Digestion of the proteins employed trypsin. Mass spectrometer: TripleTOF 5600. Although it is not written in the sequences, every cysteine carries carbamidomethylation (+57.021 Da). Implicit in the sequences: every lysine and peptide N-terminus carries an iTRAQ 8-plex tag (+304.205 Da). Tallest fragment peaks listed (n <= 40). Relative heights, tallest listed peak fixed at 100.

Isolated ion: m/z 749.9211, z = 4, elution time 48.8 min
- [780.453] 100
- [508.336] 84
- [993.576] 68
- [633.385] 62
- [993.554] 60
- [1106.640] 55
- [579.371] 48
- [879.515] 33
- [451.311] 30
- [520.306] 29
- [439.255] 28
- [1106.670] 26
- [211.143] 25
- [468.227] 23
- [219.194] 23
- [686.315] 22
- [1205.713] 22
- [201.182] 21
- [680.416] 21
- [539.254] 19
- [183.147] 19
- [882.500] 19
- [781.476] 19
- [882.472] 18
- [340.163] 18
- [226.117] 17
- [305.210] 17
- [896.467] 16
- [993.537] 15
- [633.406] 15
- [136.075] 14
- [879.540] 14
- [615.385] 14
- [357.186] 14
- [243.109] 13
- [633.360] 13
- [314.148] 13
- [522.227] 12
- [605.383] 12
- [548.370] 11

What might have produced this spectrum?
#1 GASLFVNLPQNQAFPLIDSTAGK (confidence 0.99)

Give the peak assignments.
451.311: y1
508.336: y2
579.371: y3
680.416: y4
882.472: y6
1205.713: y9
520.306: b3
633.385: b4
780.453: b5
879.515: b6
993.576: b7
1106.640: b8
993.554: y16-H2O++
615.385: b4-H2O
605.383: a4
183.147: internal-LP-CO
211.143: internal-LP
226.117: internal-PQ
243.109: internal-QN
439.255: internal-PLID
539.254: internal-PQNQA
305.210: tag ion

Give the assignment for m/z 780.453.
m/z 780.453 is labelled b5, which refers to the first 5 residues (GASLF), charge 1+.

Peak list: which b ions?
b3, b4, b5, b6, b7 and b8.

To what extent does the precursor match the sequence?
The theoretical value, m/z 749.9221, yields a relative error of -1.3 ppm.

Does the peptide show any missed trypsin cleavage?
The peptide contains none.